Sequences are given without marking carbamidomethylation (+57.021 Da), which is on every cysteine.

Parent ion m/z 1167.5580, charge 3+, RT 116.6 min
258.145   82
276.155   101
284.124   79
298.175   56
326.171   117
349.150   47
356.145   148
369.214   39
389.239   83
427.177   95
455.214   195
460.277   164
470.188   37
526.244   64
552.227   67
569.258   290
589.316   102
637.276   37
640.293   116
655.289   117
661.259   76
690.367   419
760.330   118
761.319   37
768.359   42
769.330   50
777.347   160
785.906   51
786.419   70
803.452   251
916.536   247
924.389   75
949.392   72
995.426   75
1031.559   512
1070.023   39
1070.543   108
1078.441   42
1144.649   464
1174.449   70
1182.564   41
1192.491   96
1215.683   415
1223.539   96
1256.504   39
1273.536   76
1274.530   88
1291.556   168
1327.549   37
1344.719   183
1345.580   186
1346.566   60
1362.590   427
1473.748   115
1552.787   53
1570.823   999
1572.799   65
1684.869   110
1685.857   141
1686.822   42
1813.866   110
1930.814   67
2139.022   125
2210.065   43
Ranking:
1. YGQSAGNVGDEGGVAPDIQN[Deamidated]PEEALDLITEAIEK (0.80)
2. YGQSAGNVGDEGGVAPDIQ[Deamidated]NPEEALDLITEAIEK (0.15)
Taxon: Sordaria macrospora
Assignments (first sequence):
258.145 y2-H2O
276.155 y2
284.124 APD internal
326.171 PDI internal
349.150 b3
356.145 PEE internal
389.239 y3
460.277 y4
470.188 QN[Deamidated]PE internal
569.258 PDIQN[Deamidated] internal
589.316 y5
655.289 PEEALD internal
661.259 b7-NH3
690.367 y6
760.330 b8-NH3
777.347 b8
785.906 y14(2+)
786.419 y7-NH3
803.452 y7
916.536 y8
949.392 b10
1031.559 y9
1070.023 y19(2+)
1078.441 b11
1144.649 y10
1192.491 b13
1215.683 y11
1273.536 b14-H2O
1274.530 b14-NH3
1291.556 b14
1344.719 y12
1345.580 b15-NH3
1362.590 b15
1473.748 y13
1552.787 y14-H2O
1570.823 y14
1685.857 y15
1930.814 b20
2210.065 y20

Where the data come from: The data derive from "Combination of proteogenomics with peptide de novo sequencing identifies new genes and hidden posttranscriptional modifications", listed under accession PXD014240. Sample source (organism): Sordaria macrospora. Digestion was done with trypsin.